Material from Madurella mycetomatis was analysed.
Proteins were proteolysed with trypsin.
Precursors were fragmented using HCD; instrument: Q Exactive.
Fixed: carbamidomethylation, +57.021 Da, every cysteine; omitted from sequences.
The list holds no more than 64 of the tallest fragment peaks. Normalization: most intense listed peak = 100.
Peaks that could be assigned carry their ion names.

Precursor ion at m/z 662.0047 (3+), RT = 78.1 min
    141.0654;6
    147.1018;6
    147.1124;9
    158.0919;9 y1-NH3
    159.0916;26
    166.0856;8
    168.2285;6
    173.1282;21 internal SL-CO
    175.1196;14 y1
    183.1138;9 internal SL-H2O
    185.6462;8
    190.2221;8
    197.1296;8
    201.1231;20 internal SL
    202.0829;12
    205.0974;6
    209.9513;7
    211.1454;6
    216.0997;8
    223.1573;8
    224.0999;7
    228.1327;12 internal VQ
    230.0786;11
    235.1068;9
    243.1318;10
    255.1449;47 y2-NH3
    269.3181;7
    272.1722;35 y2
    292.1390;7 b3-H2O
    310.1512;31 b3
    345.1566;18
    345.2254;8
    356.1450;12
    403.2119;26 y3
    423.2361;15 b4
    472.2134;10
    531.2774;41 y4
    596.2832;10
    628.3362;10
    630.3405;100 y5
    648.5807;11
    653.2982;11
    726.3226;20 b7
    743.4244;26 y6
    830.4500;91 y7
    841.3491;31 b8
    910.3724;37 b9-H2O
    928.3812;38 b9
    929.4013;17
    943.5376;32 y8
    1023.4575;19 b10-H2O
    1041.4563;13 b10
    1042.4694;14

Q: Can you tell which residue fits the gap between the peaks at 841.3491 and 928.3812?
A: A difference of 87.0321 is observed; it matches serine (S), residue mass 87.0320.

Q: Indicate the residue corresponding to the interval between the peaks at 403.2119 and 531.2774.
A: The interval measures 128.0655 and matches glutamine (Q), residue mass 128.0586.

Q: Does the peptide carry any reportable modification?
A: No.

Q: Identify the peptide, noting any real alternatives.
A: ATHLDGMDSLLSIVQMPR
Confidence in the match: almost certain

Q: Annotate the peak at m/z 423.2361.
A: Identity of m/z 423.2361: b4 - the first 4 residues (ATHL), charge 1+.